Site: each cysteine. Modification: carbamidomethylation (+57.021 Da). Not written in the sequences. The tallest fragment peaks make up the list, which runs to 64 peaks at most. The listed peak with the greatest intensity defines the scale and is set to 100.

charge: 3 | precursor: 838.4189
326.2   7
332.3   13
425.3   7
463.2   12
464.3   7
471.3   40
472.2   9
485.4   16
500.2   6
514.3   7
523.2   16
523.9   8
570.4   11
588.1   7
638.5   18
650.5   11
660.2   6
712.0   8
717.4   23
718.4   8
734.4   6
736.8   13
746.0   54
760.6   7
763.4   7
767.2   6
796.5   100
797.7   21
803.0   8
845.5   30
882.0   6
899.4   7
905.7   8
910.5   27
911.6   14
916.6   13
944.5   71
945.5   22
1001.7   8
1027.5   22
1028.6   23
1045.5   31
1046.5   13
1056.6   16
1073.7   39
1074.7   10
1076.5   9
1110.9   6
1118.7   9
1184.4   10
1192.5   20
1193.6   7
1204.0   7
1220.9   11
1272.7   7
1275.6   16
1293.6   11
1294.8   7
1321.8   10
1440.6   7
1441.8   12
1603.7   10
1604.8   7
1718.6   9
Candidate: (+42.01)-MEREEQVTFTFYNPEVPKVK (confidence 99%)
Mass error: +1.6 ppm
Share of listed intensity explained: 63%
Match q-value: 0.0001
Precursor neutral mass: 2512.235 Da
Order not fixed by the main ion series: M1-E5, P14-E15, P17-V19
Marked peaks: y4 at 471.3; y5 at 570.4; y7 at 796.5; y8 at 910.5; y9 at 1073.7; y11 at 1321.8; b5 at 717.4; b6 at 845.5; b7 at 944.5; b8 at 1045.5; b8^2 at 523.2; b9 at 1192.5; b10 at 1293.6; b11 at 1440.6; b12 at 1603.7; b19^2 at 1184.4; y9-NH3 at 1056.6; b8-H2O at 1027.5; b10-H2O at 1275.6; b10-H2O^2 at 638.5; b11-H2O^2 at 712.0; y4 iso1 at 472.2; b5 iso1 at 718.4; y8 iso1 at 911.6; b7 iso1 at 945.5; b8 iso1 at 1046.5; y9 iso1 at 1074.7; b9 iso1 at 1193.6; b10 iso1 at 1294.8; b12 iso1 at 1604.8

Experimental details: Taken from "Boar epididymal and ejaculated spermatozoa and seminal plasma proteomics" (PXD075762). The sample was obtained from Sus scrofa domesticus. Sample details: strain: Pietrain; material: epididymal spermatozoa; health: mature fertile; fraction: gel band 14; extract: SDS extraction, SDS-PAGE in-gel tryptic digest. The digesting enzyme was trypsin. The measurements used LTQ Orbitrap Velos as the mass spectrometer and CID for fragmentation. Expect fragment mass errors of up to 0.5 m/z.